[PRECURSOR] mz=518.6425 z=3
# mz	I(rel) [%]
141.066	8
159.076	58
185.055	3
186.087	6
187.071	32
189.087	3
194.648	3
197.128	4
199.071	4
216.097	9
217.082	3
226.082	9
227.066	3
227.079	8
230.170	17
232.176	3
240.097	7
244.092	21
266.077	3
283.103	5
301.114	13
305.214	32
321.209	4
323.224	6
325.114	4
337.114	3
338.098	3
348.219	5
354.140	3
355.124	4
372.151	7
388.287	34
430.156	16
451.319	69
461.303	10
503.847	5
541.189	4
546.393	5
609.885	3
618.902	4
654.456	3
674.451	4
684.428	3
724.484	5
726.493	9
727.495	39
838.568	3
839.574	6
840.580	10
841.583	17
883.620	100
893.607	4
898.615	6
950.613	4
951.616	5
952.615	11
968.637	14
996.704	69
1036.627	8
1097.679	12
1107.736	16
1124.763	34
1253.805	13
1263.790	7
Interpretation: DANEQLK[+304.2071]K[+304.2071]
Estimated probability: 99%
Modifications: a TMTpro tag on K7 and a TMTpro tag on K8; Molecular formula: C55[13C]14H118N14[15N]4O21; Mass error: -0.9 ppm; Explained intensity: 63%; Backbone bonds with an ion: 6 of 7; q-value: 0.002; Neutral mass: 1552.906 Da
Peaks accounted for: 159.076 a2, 186.087 internal-AN, 187.071 b2, 216.097 internal-NE-CO, 226.082 internal-NE-H2O, 244.092 internal-NE, 283.103 b3-H2O, 301.114 b3, 305.214 tag ion, 354.140 internal-NEQ-H2O, 372.151 internal-NEQ, 430.156 b4, 451.319 y1, 541.189 b5-NH3, 546.393 internal-LK[+304.2071], 674.451 internal-QLK[+304.2071], 684.428 y6^2, 883.620 y2, 996.704 y3, 1107.736 y4-NH3, 1124.763 y4, 1253.805 y5

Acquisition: Protease used: trypsin. MS used: Orbitrap Exploris 480. Where isotope peaks gave a fragment's charge, it was converted to its singly charged m/z.